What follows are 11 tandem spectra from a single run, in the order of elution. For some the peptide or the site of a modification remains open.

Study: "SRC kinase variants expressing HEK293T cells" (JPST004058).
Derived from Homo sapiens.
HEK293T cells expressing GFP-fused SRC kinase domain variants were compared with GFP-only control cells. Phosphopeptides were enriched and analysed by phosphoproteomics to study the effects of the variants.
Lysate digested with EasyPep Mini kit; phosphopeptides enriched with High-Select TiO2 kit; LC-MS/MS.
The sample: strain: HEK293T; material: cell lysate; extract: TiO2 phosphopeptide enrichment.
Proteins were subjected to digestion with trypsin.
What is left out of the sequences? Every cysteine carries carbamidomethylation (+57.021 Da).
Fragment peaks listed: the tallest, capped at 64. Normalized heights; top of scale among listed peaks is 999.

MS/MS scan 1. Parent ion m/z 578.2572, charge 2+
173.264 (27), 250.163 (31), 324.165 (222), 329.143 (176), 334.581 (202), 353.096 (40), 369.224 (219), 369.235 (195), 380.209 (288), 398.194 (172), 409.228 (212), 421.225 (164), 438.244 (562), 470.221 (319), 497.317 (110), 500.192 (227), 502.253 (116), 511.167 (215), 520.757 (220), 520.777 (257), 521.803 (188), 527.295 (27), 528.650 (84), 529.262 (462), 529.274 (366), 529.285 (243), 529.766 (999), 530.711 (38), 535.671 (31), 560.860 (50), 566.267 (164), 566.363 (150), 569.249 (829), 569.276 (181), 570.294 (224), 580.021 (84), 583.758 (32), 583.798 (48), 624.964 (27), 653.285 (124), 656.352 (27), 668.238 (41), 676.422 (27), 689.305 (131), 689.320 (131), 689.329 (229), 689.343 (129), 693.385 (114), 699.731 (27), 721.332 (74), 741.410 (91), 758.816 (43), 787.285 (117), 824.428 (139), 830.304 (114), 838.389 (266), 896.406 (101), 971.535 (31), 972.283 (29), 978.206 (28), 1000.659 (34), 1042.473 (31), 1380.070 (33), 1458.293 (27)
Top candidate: ESTSSKS[Phospho]PPR 0.85
Interpreted peaks:
173.264 27 ?
250.163 31 ?
324.165 222 ?
329.143 176 ?
334.581 202 ?
353.096 40 ?
369.224 219 y_3
369.235 195 ?
380.209 288 ?
398.194 172 ?
409.228 212 ?
421.225 164 y_8-H3PO4 2+
438.244 562 y_4-H3PO4
470.221 319 y_8 2+
497.317 110 ?
500.192 227 ?
502.253 116 ?
511.167 215 ?
520.757 220 ?
520.777 257 ?
521.803 188 ?
527.295 27 ?
528.650 84 ?
529.262 462 precursor-H3PO4 2+
529.274 366 ?
529.285 243 ?
529.766 999 ?
530.711 38 ?
535.671 31 ?
560.860 50 ?
566.267 164 ?
566.363 150 ?
569.249 829 precursor-H2O 2+
569.276 181 ?
570.294 224 ?
580.021 84 ?
583.758 32 ?
583.798 48 ?
624.964 27 ?
653.285 124 ?
656.352 27 ?
668.238 41 ?
676.422 27 ?
689.305 131 b_7-H3PO4
689.320 131 ?
689.329 229 ?
689.343 129 ?
693.385 114 ?
699.731 27 ?
721.332 74 ?
741.410 91 ?
758.816 43 ?
787.285 117 b_7
824.428 139 ?
830.304 114 ?
838.389 266 y_7
896.406 101 ?
971.535 31 ?
972.283 29 ?
978.206 28 ?
1000.659 34 ?
1042.473 31 ?
1380.070 33 ?
1458.293 27 ?

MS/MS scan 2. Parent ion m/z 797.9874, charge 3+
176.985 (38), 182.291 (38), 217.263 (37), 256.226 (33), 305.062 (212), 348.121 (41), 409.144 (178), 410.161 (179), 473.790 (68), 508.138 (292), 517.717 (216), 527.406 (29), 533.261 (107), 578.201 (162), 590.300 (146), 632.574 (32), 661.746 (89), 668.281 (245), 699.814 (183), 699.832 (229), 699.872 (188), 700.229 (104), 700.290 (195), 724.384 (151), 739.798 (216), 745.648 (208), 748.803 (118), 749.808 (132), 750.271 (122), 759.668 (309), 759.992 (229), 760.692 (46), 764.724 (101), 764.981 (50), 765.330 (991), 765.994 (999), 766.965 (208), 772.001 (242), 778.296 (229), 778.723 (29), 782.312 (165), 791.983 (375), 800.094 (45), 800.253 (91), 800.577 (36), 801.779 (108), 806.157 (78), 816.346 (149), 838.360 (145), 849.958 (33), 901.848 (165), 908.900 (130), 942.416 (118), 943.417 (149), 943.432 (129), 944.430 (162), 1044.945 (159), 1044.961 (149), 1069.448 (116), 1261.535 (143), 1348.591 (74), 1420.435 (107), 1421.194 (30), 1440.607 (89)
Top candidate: S[Phospho]HSDASVGSHSSTESEHGSSSPR 0.85
Interpreted peaks:
176.985 38 ?
182.291 38 ?
217.263 37 ?
256.226 33 ?
305.062 212 b_2
348.121 41 ?
409.144 178 b_4-H3PO4
410.161 179 ?
473.790 68 ?
508.138 292 ?
517.717 216 b_11-H3PO4 2+
527.406 29 ?
533.261 107 y_5
578.201 162 ?
590.300 146 y_6
632.574 32 ?
661.746 89 ?
668.281 245 ?
699.814 183 ?
699.832 229 ?
699.872 188 ?
700.229 104 ?
700.290 195 ?
724.384 151 ?
739.798 216 ?
745.648 208 ?
748.803 118 ?
749.808 132 ?
750.271 122 ?
759.668 309 ?
759.992 229 ?
760.692 46 ?
764.724 101 ?
764.981 50 ?
765.330 991 precursor-H3PO4 3+
765.994 999 ?
766.965 208 ?
772.001 242 ?
778.296 229 ?
778.723 29 ?
782.312 165 ?
791.983 375 precursor-H2O 3+
800.094 45 ?
800.253 91 ?
800.577 36 ?
801.779 108 ?
806.157 78 ?
816.346 149 ?
838.360 145 y_8-H2O
849.958 33 ?
901.848 165 b_17 2+
908.900 130 ?
942.416 118 ?
943.417 149 y_9
943.432 129 ?
944.430 162 ?
1044.945 159 ?
1044.961 149 ?
1069.448 116 ?
1261.535 143 ?
1348.591 74 ?
1420.435 107 ?
1421.194 30 ?
1440.607 89 ?

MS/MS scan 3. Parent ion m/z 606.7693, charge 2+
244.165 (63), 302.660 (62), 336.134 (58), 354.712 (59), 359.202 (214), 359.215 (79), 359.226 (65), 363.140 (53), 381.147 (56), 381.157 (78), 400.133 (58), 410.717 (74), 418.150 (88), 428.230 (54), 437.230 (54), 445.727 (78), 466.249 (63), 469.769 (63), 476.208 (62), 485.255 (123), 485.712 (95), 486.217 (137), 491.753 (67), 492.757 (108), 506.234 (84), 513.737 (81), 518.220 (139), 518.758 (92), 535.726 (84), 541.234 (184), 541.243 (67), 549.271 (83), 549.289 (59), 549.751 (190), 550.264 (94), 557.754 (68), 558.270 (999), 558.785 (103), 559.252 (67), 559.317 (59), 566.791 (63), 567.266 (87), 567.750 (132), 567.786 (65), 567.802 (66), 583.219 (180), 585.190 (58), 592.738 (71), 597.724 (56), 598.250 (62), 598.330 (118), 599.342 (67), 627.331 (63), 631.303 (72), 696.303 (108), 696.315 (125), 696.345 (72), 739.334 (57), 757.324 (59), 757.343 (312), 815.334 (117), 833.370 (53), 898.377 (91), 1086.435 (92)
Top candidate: KGEPAY[Phospho]ENPK 0.60
Interpreted peaks:
244.165 63 y_2
302.660 62 ?
336.134 58 ?
354.712 59 ?
359.202 214 ?
359.215 79 ?
359.226 65 ?
363.140 53 ?
381.147 56 ?
381.157 78 ?
400.133 58 ?
410.717 74 ?
418.150 88 ?
428.230 54 ?
437.230 54 ?
445.727 78 ?
466.249 63 ?
469.769 63 ?
476.208 62 ?
485.255 123 ?
485.712 95 ?
486.217 137 ?
491.753 67 ?
492.757 108 ?
506.234 84 ?
513.737 81 ?
518.220 139 ?
518.758 92 ?
535.726 84 ?
541.234 184 ?
541.243 67 ?
549.271 83 ?
549.289 59 ?
549.751 190 ?
550.264 94 ?
557.754 68 ?
558.270 999 ?
558.785 103 ?
559.252 67 ?
559.317 59 ?
566.791 63 ?
567.266 87 ?
567.750 132 ?
567.786 65 ?
567.802 66 ?
583.219 180 ?
585.190 58 ?
592.738 71 ?
597.724 56 ?
598.250 62 precursor-NH3 2+
598.330 118 ?
599.342 67 ?
627.331 63 ?
631.303 72 ?
696.303 108 ?
696.315 125 ?
696.345 72 ?
739.334 57 ?
757.324 59 ?
757.343 312 ?
815.334 117 ?
833.370 53 ?
898.377 91 y_7
1086.435 92 ?

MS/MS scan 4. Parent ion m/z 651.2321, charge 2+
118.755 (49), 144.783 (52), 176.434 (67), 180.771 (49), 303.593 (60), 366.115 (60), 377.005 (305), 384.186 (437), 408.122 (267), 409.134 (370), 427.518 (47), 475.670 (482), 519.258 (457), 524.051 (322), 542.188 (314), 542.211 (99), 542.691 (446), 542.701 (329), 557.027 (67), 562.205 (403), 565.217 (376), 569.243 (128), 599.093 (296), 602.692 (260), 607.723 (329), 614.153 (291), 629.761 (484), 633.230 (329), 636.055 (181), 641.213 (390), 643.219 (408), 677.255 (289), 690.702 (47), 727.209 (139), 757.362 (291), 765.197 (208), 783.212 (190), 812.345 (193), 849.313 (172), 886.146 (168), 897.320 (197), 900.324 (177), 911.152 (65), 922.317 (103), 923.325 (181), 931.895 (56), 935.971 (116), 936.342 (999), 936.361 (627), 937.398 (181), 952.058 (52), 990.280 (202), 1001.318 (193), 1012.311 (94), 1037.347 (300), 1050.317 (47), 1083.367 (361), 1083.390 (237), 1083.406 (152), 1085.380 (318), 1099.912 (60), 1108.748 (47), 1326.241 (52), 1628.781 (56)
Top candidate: SMM[Oxidation]SSY[Phospho]SAADR 0.99
Interpreted peaks:
118.755 49 ?
144.783 52 ?
176.434 67 ?
180.771 49 ?
303.593 60 ?
366.115 60 b_3
377.005 305 ?
384.186 437 ?
408.122 267 ?
409.134 370 ?
427.518 47 ?
475.670 482 ?
519.258 457 y_5
524.051 322 ?
542.188 314 y_9 2+
542.211 99 ?
542.691 446 ?
542.701 329 ?
557.027 67 ?
562.205 403 ?
565.217 376 ?
569.243 128 ?
599.093 296 ?
602.692 260 ?
607.723 329 y_10 2+
614.153 291 ?
629.761 484 ?
633.230 329 ?
636.055 181 ?
641.213 390 ?
643.219 408 ?
677.255 289 ?
690.702 47 ?
727.209 139 ?
757.362 291 ?
765.197 208 b_6-H2O
783.212 190 b_6
812.345 193 ?
849.313 172 y_7
886.146 168 ?
897.320 197 ?
900.324 177 ?
911.152 65 ?
922.317 103 ?
923.325 181 ?
931.895 56 ?
935.971 116 ?
936.342 999 y_8
936.361 627 ?
937.398 181 ?
952.058 52 ?
990.280 202 ?
1001.318 193 ?
1012.311 94 b_9
1037.347 300 ?
1050.317 47 ?
1083.367 361 ?
1083.390 237 y_9
1083.406 152 ?
1085.380 318 ?
1099.912 60 ?
1108.748 47 ?
1326.241 52 ?
1628.781 56 ?

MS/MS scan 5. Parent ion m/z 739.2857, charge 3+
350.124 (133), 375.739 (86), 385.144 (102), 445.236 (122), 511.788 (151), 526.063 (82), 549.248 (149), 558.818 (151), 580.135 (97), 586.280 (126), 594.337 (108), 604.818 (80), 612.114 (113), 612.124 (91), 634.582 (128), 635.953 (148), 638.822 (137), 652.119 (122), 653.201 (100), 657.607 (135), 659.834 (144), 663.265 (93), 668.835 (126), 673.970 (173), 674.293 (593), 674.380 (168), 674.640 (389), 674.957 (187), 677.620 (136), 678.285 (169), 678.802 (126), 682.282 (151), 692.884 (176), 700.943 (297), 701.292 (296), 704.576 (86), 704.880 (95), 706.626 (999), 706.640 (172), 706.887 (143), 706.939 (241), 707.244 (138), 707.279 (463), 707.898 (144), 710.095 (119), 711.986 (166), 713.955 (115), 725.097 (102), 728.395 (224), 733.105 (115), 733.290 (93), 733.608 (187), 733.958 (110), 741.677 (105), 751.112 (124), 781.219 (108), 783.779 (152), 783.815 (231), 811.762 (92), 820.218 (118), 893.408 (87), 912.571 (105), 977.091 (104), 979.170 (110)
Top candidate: DNS[Phospho]NS[Phospho]DSEGEDRRPAGPPR 0.30 / DNS[Phospho]NSDS[Phospho]EGEDRRPAGPPR 0.15 / DNSNS[Phospho]DS[Phospho]EGEDRRPAGPPR 0.15
Interpreted peaks under the best match:
350.124 133 ?
375.739 86 ?
385.144 102 ?
445.236 122 ?
511.788 151 ?
526.063 82 ?
549.248 149 ?
558.818 151 ?
580.135 97 b_5-H3PO4
586.280 126 ?
594.337 108 y_6
604.818 80 ?
612.114 113 ?
612.124 91 ?
634.582 128 ?
635.953 148 ?
638.822 137 ?
652.119 122 ?
653.201 100 ?
657.607 135 ?
659.834 144 y_12-H2O 2+
663.265 93 ?
668.835 126 y_12 2+
673.970 173 ?
674.293 593 ?
674.380 168 ?
674.640 389 ?
674.957 187 ?
677.620 136 ?
678.285 169 ?
678.802 126 ?
682.282 151 ?
692.884 176 ?
700.943 297 y_18 3+
701.292 296 ?
704.576 86 ?
704.880 95 ?
706.626 999 precursor-H3PO4 3+
706.640 172 ?
706.887 143 ?
706.939 241 ?
707.244 138 ?
707.279 463 ?
707.898 144 ?
710.095 119 ?
711.986 166 ?
713.955 115 ?
725.097 102 ?
728.395 224 ?
733.105 115 ?
733.290 93 precursor-H2O 3+
733.608 187 precursor-NH3 3+
733.958 110 ?
741.677 105 ?
751.112 124 ?
781.219 108 ?
783.779 152 ?
783.815 231 ?
811.762 92 b_13 2+
820.218 118 ?
893.408 87 ?
912.571 105 ?
977.091 104 ?
979.170 110 ?

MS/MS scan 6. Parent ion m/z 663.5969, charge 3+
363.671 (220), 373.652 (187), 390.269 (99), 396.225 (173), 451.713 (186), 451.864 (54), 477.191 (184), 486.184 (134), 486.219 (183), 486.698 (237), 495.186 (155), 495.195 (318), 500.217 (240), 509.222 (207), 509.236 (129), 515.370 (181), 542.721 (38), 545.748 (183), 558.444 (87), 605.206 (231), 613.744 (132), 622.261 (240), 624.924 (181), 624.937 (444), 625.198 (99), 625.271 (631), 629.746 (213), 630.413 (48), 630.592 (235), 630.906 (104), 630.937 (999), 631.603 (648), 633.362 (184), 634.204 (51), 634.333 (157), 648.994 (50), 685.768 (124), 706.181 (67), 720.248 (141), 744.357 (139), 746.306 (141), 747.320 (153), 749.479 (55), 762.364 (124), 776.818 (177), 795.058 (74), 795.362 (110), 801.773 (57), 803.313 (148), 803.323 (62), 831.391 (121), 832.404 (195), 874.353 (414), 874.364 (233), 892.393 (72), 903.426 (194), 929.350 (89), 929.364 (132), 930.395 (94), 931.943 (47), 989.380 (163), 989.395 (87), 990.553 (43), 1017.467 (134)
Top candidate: DTREEDGADAS[Phospho]EEDLTR 0.85
Interpreted peaks:
363.671 220 ?
373.652 187 b_6 2+
390.269 99 ?
396.225 173 ?
451.713 186 y_8-H3PO4 2+
451.864 54 ?
477.191 184 ?
486.184 134 b_9-H2O 2+
486.219 183 ?
486.698 237 ?
495.186 155 ?
495.195 318 b_9 2+
500.217 240 ?
509.222 207 y_9-H3PO4 2+
509.236 129 ?
515.370 181 ?
542.721 38 ?
545.748 183 ?
558.444 87 ?
605.206 231 b_11-H2O 2+
613.744 132 ?
622.261 240 ?
624.924 181 ?
624.937 444 ?
625.198 99 ?
625.271 631 ?
629.746 213 b_12-H3PO4 2+
630.413 48 ?
630.592 235 ?
630.906 104 ?
630.937 999 precursor-H3PO4 3+
631.603 648 ?
633.362 184 ?
634.204 51 ?
634.333 157 ?
648.994 50 ?
685.768 124 ?
706.181 67 ?
720.248 141 ?
744.357 139 y_6-H2O
746.306 141 ?
747.320 153 ?
749.479 55 ?
762.364 124 y_6
776.818 177 ?
795.058 74 ?
795.362 110 ?
801.773 57 ?
803.313 148 b_7
803.323 62 ?
831.391 121 y_7-H3PO4
832.404 195 ?
874.353 414 b_8
874.364 233 ?
892.393 72 ?
903.426 194 ?
929.350 89 ?
929.364 132 y_7
930.395 94 ?
931.943 47 ?
989.380 163 b_9
989.395 87 ?
990.553 43 ?
1017.467 134 ?

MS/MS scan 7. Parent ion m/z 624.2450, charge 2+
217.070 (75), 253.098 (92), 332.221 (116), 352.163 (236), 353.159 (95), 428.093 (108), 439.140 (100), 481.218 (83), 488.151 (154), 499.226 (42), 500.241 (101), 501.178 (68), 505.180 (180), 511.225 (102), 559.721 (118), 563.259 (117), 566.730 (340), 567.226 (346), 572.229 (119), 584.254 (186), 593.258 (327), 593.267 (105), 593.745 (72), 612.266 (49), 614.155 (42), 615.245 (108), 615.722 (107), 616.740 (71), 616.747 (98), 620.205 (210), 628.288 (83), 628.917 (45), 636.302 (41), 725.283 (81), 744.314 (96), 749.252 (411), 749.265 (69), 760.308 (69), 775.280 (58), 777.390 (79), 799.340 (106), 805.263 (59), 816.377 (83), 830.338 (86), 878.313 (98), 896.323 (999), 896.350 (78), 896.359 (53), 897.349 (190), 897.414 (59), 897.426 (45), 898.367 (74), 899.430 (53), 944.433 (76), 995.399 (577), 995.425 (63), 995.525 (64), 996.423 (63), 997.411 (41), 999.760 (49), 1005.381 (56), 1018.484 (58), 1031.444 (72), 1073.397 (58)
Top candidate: DHVFEDSY[Phospho]R 0.99
Interpreted peaks:
217.070 75 ?
253.098 92 b_2
332.221 116 ?
352.163 236 b_3
353.159 95 ?
428.093 108 ?
439.140 100 ?
481.218 83 b_4-H2O
488.151 154 y_3-NH3
499.226 42 b_4
500.241 101 ?
501.178 68 ?
505.180 180 y_3
511.225 102 ?
559.721 118 ?
563.259 117 ?
566.730 340 y_8 2+
567.226 346 ?
572.229 119 ?
584.254 186 ?
593.258 327 ?
593.267 105 ?
593.745 72 ?
612.266 49 ?
614.155 42 ?
615.245 108 precursor-H2O 2+
615.722 107 precursor-NH3 2+
616.740 71 ?
616.747 98 ?
620.205 210 y_4
628.288 83 ?
628.917 45 ?
636.302 41 ?
725.283 81 b_6-H2O
744.314 96 ?
749.252 411 y_5
749.265 69 ?
760.308 69 ?
775.280 58 ?
777.390 79 ?
799.340 106 ?
805.263 59 ?
816.377 83 ?
830.338 86 b_7
878.313 98 y_6-H2O
896.323 999 y_6
896.350 78 ?
896.359 53 ?
897.349 190 ?
897.414 59 ?
897.426 45 ?
898.367 74 ?
899.430 53 ?
944.433 76 ?
995.399 577 y_7
995.425 63 ?
995.525 64 ?
996.423 63 ?
997.411 41 ?
999.760 49 ?
1005.381 56 ?
1018.484 58 ?
1031.444 72 ?
1073.397 58 ?

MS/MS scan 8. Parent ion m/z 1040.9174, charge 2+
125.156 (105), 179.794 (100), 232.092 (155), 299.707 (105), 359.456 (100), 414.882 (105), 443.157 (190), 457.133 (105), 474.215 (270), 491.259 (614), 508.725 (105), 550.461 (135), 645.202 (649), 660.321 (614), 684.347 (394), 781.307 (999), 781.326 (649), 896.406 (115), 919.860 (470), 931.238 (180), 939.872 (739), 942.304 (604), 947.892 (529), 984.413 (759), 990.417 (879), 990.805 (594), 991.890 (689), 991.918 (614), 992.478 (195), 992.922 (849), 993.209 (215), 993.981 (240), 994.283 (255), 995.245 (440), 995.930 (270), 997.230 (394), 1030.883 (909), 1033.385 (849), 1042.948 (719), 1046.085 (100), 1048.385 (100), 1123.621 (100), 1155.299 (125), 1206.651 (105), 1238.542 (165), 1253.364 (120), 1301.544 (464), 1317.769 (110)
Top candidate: DKTESVTS[Phospho]GPMSPEGSPS[Phospho]K 0.15 / DKTESVTSGPMS[Phospho]PEGSPS[Phospho]K 0.15 / DKTESVTS[Phospho]GPMSPEGS[Phospho]PSK 0.10 / DKTESVTSGPMS[Phospho]PEGS[Phospho]PSK 0.05
Interpreted peaks under the best match:
125.156 105 ?
179.794 100 ?
232.092 155 ?
299.707 105 ?
359.456 100 ?
414.882 105 ?
443.157 190 ?
457.133 105 ?
474.215 270 b_4
491.259 614 ?
508.725 105 ?
550.461 135 ?
645.202 649 ?
660.321 614 b_6
684.347 394 ?
781.307 999 y_7
781.326 649 ?
896.406 115 ?
919.860 470 ?
931.238 180 ?
939.872 739 ?
942.304 604 ?
947.892 529 ?
984.413 759 ?
990.417 879 ?
990.805 594 ?
991.890 689 ?
991.918 614 precursor-H3PO4 2+
992.478 195 ?
992.922 849 ?
993.209 215 ?
993.981 240 ?
994.283 255 ?
995.245 440 ?
995.930 270 ?
997.230 394 ?
1030.883 909 ?
1033.385 849 ?
1042.948 719 ?
1046.085 100 ?
1048.385 100 ?
1123.621 100 ?
1155.299 125 ?
1206.651 105 ?
1238.542 165 ?
1253.364 120 ?
1301.544 464 ?
1317.769 110 ?

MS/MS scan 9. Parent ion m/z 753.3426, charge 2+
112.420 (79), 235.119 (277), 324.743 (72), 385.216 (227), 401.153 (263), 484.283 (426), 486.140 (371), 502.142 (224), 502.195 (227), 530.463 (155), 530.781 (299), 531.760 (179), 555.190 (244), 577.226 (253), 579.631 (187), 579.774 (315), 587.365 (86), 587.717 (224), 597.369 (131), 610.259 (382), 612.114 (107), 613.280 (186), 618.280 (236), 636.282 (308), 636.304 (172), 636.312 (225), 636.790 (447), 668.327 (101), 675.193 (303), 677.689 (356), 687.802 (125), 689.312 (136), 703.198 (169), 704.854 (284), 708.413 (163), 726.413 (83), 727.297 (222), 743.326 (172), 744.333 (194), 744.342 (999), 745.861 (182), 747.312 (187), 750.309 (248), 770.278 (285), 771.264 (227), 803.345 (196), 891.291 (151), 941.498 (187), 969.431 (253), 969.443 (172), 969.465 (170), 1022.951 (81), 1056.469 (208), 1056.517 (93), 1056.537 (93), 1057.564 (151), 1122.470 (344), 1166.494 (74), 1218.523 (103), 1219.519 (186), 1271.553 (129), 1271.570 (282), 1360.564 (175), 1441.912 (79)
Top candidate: SFSQSY[Phospho]ELVTHK 0.95
Interpreted peaks:
112.420 79 ?
235.119 277 ?
324.743 72 ?
385.216 227 y_3
401.153 263 ?
484.283 426 y_4
486.140 371 ?
502.142 224 ?
502.195 227 ?
530.463 155 ?
530.781 299 ?
531.760 179 ?
555.190 244 ?
577.226 253 ?
579.631 187 ?
579.774 315 ?
587.365 86 ?
587.717 224 ?
597.369 131 y_5
610.259 382 ?
612.114 107 ?
613.280 186 ?
618.280 236 ?
636.282 308 y_10 2+
636.304 172 ?
636.312 225 ?
636.790 447 ?
668.327 101 ?
675.193 303 ?
677.689 356 ?
687.802 125 ?
689.312 136 ?
703.198 169 ?
704.854 284 ?
708.413 163 y_6-H2O
726.413 83 y_6
727.297 222 ?
743.326 172 ?
744.333 194 precursor-H2O 2+
744.342 999 ?
745.861 182 ?
747.312 187 ?
750.309 248 ?
770.278 285 ?
771.264 227 ?
803.345 196 ?
891.291 151 b_7-H2O
941.498 187 ?
969.431 253 ?
969.443 172 y_7
969.465 170 ?
1022.951 81 ?
1056.469 208 y_8
1056.517 93 ?
1056.537 93 ?
1057.564 151 ?
1122.470 344 ?
1166.494 74 ?
1218.523 103 ?
1219.519 186 ?
1271.553 129 ?
1271.570 282 y_10
1360.564 175 ?
1441.912 79 ?

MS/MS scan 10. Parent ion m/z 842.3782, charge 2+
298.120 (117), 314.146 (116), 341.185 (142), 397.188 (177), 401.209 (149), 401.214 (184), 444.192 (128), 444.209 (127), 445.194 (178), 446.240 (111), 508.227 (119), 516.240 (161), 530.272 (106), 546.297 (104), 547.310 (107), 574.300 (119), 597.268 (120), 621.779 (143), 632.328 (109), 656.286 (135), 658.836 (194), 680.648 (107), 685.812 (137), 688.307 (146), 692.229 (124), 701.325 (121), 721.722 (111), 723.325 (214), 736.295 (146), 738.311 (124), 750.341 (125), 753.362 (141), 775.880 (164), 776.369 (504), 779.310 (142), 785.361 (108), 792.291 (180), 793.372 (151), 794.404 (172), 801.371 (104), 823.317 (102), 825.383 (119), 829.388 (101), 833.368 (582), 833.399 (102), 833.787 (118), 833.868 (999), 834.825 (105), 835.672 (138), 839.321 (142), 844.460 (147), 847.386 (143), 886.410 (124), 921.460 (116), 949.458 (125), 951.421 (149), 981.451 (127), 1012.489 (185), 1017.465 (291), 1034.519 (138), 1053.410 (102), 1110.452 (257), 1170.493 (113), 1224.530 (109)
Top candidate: QGQFLGSETS[Phospho]PAPER 0.95
Interpreted peaks:
298.120 117 ?
314.146 116 b_3
341.185 142 ?
397.188 177 ?
401.209 149 ?
401.214 184 y_3
444.192 128 b_4-NH3
444.209 127 ?
445.194 178 ?
446.240 111 int GQFL
508.227 119 ?
516.240 161 ?
530.272 106 ?
546.297 104 ?
547.310 107 ?
574.300 119 b_5
597.268 120 ?
621.779 143 ?
632.328 109 ?
656.286 135 ?
658.836 194 ?
680.648 107 ?
685.812 137 y_12 2+
688.307 146 ?
692.229 124 ?
701.325 121 b_7-NH3
721.722 111 ?
723.325 214 ?
736.295 146 y_6
738.311 124 ?
750.341 125 ?
753.362 141 ?
775.880 164 ?
776.369 504 ?
779.310 142 ?
785.361 108 ?
792.291 180 ?
793.372 151 precursor-H3PO4 2+
794.404 172 ?
801.371 104 ?
823.317 102 ?
825.383 119 ?
829.388 101 b_8-H2O
833.368 582 precursor-H2O 2+
833.399 102 ?
833.787 118 ?
833.868 999 precursor-NH3 2+
834.825 105 ?
835.672 138 ?
839.321 142 ?
844.460 147 ?
847.386 143 b_8
886.410 124 ?
921.460 116 ?
949.458 125 ?
951.421 149 ?
981.451 127 ?
1012.489 185 y_10-H3PO4
1017.465 291 b_10-H3PO4
1034.519 138 ?
1053.410 102 y_9
1110.452 257 y_10
1170.493 113 ?
1224.530 109 ?

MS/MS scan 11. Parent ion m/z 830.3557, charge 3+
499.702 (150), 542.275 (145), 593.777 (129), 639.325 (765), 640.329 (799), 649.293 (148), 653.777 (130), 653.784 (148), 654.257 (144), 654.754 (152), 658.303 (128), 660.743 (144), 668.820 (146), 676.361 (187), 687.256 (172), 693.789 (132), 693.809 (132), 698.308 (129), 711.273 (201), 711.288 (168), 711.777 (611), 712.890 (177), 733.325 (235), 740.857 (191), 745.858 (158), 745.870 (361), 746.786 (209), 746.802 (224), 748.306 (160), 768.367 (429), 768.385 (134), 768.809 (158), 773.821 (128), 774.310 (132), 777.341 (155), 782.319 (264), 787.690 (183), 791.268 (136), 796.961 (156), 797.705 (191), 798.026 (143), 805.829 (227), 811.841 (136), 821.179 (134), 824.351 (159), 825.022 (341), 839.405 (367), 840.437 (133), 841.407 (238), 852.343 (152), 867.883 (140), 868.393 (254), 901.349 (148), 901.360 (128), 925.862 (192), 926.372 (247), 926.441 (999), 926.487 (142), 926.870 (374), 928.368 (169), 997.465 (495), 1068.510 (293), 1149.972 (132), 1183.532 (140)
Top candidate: TATCHS[Phospho]SSSPPIDAASAEPYGFR 0.20 / TATCHSSSS[Phospho]PPIDAASAEPYGFR 0.20 / T[Phospho]ATCHSSSSPPIDAASAEPYGFR 0.15 / TATCHSS[Phospho]SSPPIDAASAEPYGFR 0.15
Interpreted peaks under the best match:
499.702 150 b_10-H3PO4 2+
542.275 145 y_4
593.777 129 ?
639.325 765 y_5
640.329 799 ?
649.293 148 ?
653.777 130 ?
653.784 148 ?
654.257 144 ?
654.754 152 ?
658.303 128 ?
660.743 144 ?
668.820 146 ?
676.361 187 ?
687.256 172 ?
693.789 132 ?
693.809 132 ?
698.308 129 ?
711.273 201 b_13 2+
711.288 168 ?
711.777 611 ?
712.890 177 ?
733.325 235 b_15-H3PO4 2+
740.857 191 ?
745.858 158 ?
745.870 361 y_14 2+
746.786 209 b_14 2+
746.802 224 ?
748.306 160 ?
768.367 429 y_6
768.385 134 ?
768.809 158 ?
773.821 128 ?
774.310 132 ?
777.341 155 ?
782.319 264 b_15 2+
787.690 183 ?
791.268 136 ?
796.961 156 ?
797.705 191 precursor-H3PO4 3+
798.026 143 ?
805.829 227 ?
811.841 136 ?
821.179 134 ?
824.351 159 precursor-H2O 3+
825.022 341 ?
839.405 367 y_7
840.437 133 ?
841.407 238 ?
852.343 152 b_17-H2O 2+
867.883 140 ?
868.393 254 ?
901.349 148 b_9-H3PO4
901.360 128 ?
925.862 192 b_18 2+
926.372 247 ?
926.441 999 y_8
926.487 142 ?
926.870 374 ?
928.368 169 ?
997.465 495 y_9
1068.510 293 y_10
1149.972 132 y_21-H2O 2+
1183.532 140 y_11